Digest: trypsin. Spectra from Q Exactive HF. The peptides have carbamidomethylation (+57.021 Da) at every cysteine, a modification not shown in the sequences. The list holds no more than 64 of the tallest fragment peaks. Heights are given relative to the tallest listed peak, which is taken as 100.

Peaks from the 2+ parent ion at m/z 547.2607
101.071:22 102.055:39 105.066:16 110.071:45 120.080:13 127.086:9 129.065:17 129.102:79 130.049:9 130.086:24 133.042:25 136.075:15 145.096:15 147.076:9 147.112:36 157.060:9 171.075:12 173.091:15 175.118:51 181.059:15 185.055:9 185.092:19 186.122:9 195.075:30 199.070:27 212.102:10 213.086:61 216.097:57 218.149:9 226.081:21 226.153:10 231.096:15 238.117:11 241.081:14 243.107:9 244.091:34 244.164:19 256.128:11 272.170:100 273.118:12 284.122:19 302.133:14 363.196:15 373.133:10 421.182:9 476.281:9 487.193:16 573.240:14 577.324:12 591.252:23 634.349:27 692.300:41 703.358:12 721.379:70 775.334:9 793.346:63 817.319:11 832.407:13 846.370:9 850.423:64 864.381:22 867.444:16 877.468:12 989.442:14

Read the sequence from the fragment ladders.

The precursor m/z of 547.2607 at charge 2+ translates to a neutral mass of 1092.507 Da.

Stepping through the y ions from the C-terminus, beginning from water plus a proton (19.018):
y1 175.118: +156.100 = R
y3 363.196: +188.078 = a gap, perhaps G + M, or S + T
y4 476.281: +113.085 = L/I
y5 577.324: +101.043 = T
y6 634.349: +57.025 = G
y7 721.379: +87.030 = S
y8 850.423: +129.044 = E
Remaining mass between the last y ion and MH+: 243.09 = a gap, perhaps D + Q, or E + N, or G + W

Start at 1.007 (a proton) and follow the b series from the N-terminus:
b2 244.091: +243.084 = a gap, perhaps D + Q, or E + N, or G + W
b3 373.133: +129.042 = E

What the steps support is [243.084 Da]ESGTL[188.078 Da]R; they leave the rest open. L is written for L/I.

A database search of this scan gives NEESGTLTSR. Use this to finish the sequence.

NE weighs 243.086, for the gap of 243.084.
TS weighs 188.080, for the gap of 188.078.
Peptide mass: 1092.505 Da (calculated).

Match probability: 99%
Ion assignments:
y1 175.118
y3 363.196
y4 476.281
y5 577.324
y6 634.349
y7 721.379
y8 850.423
b2 244.091
b3 373.133
y8-H2O 832.407
b2-H2O 226.081
a2 216.097
immonium E 102.055